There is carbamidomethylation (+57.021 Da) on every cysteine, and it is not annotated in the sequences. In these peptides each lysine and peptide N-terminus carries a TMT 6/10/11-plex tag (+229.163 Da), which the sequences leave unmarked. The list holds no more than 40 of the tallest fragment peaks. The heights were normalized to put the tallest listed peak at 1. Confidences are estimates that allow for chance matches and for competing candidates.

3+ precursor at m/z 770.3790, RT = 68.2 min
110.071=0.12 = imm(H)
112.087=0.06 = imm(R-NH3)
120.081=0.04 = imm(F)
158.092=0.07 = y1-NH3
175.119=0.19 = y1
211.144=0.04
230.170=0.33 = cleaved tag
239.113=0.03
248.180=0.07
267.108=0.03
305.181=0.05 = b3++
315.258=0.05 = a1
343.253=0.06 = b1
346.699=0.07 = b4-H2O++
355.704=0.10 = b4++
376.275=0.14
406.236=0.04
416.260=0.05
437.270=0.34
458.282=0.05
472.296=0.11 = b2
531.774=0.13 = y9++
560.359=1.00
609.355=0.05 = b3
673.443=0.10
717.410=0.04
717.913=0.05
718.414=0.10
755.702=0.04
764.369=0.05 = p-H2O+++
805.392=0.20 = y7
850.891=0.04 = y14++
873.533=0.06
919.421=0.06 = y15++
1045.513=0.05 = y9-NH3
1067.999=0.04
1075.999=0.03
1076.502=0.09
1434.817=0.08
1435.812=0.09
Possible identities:
- LEHTFCTETRPYNQGAR - 0.90
Mods: only the fixed ones | Elemental formula: C96[13C]4H154N29[15N]O31S | Calculated mass: 2308.1222 Da | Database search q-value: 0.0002 | Protein's organism: Mus musculus

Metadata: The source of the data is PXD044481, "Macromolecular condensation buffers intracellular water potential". Organism of origin: Mus musculus. Sample details: material: primary lung fibroblasts; tmt channels: control, hypoosmotic, hyperosmotic, low temperature, high temperature (duplicates) mixed in one run. The proteins underwent trypsin digestion. Fragment spectra were generated by HCD and measured on Q Exactive.